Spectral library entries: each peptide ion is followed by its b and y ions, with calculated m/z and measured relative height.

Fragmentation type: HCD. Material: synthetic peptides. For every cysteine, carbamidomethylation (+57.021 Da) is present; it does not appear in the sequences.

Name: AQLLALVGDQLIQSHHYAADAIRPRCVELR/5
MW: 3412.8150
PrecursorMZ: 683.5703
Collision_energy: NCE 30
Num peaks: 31
175.119 7 y1
200.103 100 b2
288.203 19 y2
313.187 60 b3
423.912 6 y10(3+)
426.271 11 b4
465.253 1 y7(2+)
497.308 11 b5
609.653 6 y15(3+)
635.364 11 y10(2+)
655.339 8 y16(3+)
676.345 2 y5
684.350 45 y17(3+)
709.461 2 b7
727.036 27 y18(3+)
728.396 3 y12(2+)
763.915 2 y13(2+)
764.731 29 y19(3+)
802.425 16 y20(3+)
845.112 14 y21(3+)
845.446 19 y14(2+)
883.454 13 y22(3+)
902.461 81 y23(3+)
913.976 3 y15(2+)
929.499 3 y7
935.484 36 y24(3+)
973.179 8 y25(3+)
982.505 2 y16(2+)
996.858 9 y26(3+)
1026.021 2 y17(2+)
1034.552 2 y27(3+)

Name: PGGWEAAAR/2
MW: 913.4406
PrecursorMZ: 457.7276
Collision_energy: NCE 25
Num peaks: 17
155.081 35 b2
175.119 8 y1
212.103 20 b3
246.156 4 y2
317.193 9 y3
352.180 2 y6(2+)
388.230 34 y4
398.182 14 b4
409.201 1 y8(2+)
517.273 47 y5
527.225 12 b5
598.262 5 b6
669.299 3 b7
703.352 16 y6
740.336 2 b8
760.374 48 y7
817.395 100 y8

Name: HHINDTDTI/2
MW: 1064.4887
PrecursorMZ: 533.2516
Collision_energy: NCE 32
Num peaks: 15
132.102 49 y1
233.150 42 y2
251.630 8 b4(2+)
275.125 85 b2
309.143 28 b5(2+)
359.667 20 b6(2+)
388.209 33 b3
417.180 31 b7(2+)
467.704 22 b8(2+)
502.252 26 b4
617.279 39 b5
718.327 20 b6
791.378 7 y7
833.354 100 b7
934.401 12 b8

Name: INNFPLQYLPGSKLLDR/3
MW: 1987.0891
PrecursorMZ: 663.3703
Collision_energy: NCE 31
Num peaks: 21
175.119 22 y1
228.134 37 b2
342.177 29 b3
443.261 23 y8(2+)
489.246 7 b4
499.803 3 y9(2+)
516.314 3 y4
581.335 7 y10(2+)
645.364 16 y11(2+)
701.906 7 y12(2+)
750.433 100 y13(2+)
788.462 7 y7
823.967 25 y14(2+)
880.988 15 y15(2+)
885.515 83 y8
938.010 17 y16(2+)
990.504 4 b8
998.599 12 y9
1161.663 13 y10
1289.721 3 y11
1499.858 5 y13

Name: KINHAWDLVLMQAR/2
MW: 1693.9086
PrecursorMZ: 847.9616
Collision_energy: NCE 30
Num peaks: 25
175.119 22 y1
246.156 5 y2
356.229 7 b3
374.215 10 y3
493.288 31 b4
505.255 9 y4
564.325 29 b5
618.339 26 y5
661.358 6 b11(2+)
670.351 23 y11(2+)
717.408 19 y6
727.372 40 y12(2+)
750.405 8 b6
783.914 19 y13(2+)
830.492 48 y7
865.432 12 b7
945.519 41 y8
978.516 9 b8
1077.584 11 b9
1131.598 100 y9
1190.668 4 b10
1202.635 74 y10
1339.694 24 y11
1453.737 10 y12
1520.804 4 b13

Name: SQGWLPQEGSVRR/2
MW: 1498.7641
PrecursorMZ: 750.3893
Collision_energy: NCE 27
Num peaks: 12
175.119 82 y1
216.098 21 b2
459.199 25 b4
464.752 56 y8(2+)
521.294 25 y9(2+)
572.283 48 b5
574.342 58 y5
642.844 43 y11(2+)
703.385 18 y6
926.437 17 b8
928.496 100 y8
1325.660 41 b12

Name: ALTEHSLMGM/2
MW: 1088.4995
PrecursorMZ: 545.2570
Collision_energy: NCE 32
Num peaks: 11
150.058 86 y1
185.128 19 b2
207.080 100 y2
338.120 13 y3
552.278 18 b5
639.310 45 b6
675.295 9 y6
752.394 46 b7
883.434 23 b8
905.386 21 y8
940.456 13 b9

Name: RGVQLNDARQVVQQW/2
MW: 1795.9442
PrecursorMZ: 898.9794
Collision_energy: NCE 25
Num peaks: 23
205.097 4 y1
214.130 1 b2
313.198 1 b3
333.156 5 y2
441.257 2 b4
461.214 4 y3
505.778 3 b9(2+)
554.341 1 b5
560.283 2 y4
569.807 4 b10(2+)
619.342 3 b11(2+)
668.384 3 b6
668.876 6 b12(2+)
732.905 8 b13(2+)
783.411 100 b7
787.410 2 y6
796.934 20 b14(2+)
854.448 2 b8
943.511 1 y7
1010.549 2 b9
1014.548 64 y8
1129.575 1 y9
1640.850 2 y14

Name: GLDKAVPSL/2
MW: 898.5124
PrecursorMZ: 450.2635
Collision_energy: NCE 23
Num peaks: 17
132.102 22 y1
171.113 8 b2
219.134 8 y2
286.140 2 b3
292.674 1 b6(2+)
316.187 70 y3
341.200 10 b7(2+)
384.716 5 b8(2+)
414.235 10 b4
415.255 3 y4
421.753 1 y8(2+)
485.272 10 b5
584.340 100 b6
614.387 2 y6
681.393 5 b7
729.414 22 y7
768.425 34 b8

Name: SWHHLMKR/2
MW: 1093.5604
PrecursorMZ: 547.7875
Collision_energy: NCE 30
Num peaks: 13
175.119 34 y1
274.119 4 b2
303.214 2 y2
342.702 20 y5(2+)
411.178 27 b3
411.232 100 y6(2+)
434.254 13 y3
504.271 8 y7(2+)
661.320 8 b5
684.397 80 y5
792.361 2 b6
821.456 26 y6
920.456 2 b7

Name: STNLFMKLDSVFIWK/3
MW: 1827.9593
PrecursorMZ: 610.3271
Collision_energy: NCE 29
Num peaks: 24
147.113 18 y1
189.087 46 b2
297.176 4 y4(2+)
303.130 25 b3
333.192 52 y2
416.214 14 b4
446.276 14 y3
563.282 5 b5
568.329 30 y9(2+)
593.345 39 y4
633.849 27 y10(2+)
692.413 8 y5
694.323 4 b6
707.384 87 y11(2+)
763.926 43 y12(2+)
779.445 22 y6
820.947 100 y13(2+)
871.471 6 y14(2+)
894.472 37 y7
935.502 6 b8
1007.556 35 y8
1050.529 5 b9
1135.651 13 y9
1266.692 9 y10

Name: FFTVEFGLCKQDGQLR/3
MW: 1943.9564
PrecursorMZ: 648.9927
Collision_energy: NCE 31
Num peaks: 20
175.119 13 y1
288.203 6 y2
295.144 26 b2
396.192 8 b3
473.283 21 y4
502.751 5 y8(2+)
559.293 5 y9(2+)
587.803 15 y10(2+)
588.310 22 y5
661.338 42 y11(2+)
716.369 19 y6
725.859 44 y12(2+)
775.393 36 y13(2+)
825.917 100 y14(2+)
844.464 11 y7
899.451 15 y15(2+)
1004.494 13 y8
1174.600 8 y10
1321.668 5 y11
1450.711 2 y12

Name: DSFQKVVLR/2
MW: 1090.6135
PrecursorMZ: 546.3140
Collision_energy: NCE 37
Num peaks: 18
175.119 36 y1
203.066 14 b2
288.203 16 y2
307.721 2 y5(2+)
350.135 5 b3
371.750 3 y6(2+)
387.271 39 y3
445.285 12 y7(2+)
478.193 3 b4
486.340 77 y4
488.801 13 y8(2+)
606.288 1 b5
614.435 100 y5
705.357 5 b6
742.493 59 y6
804.425 2 b7
889.562 16 y7
976.594 1 y8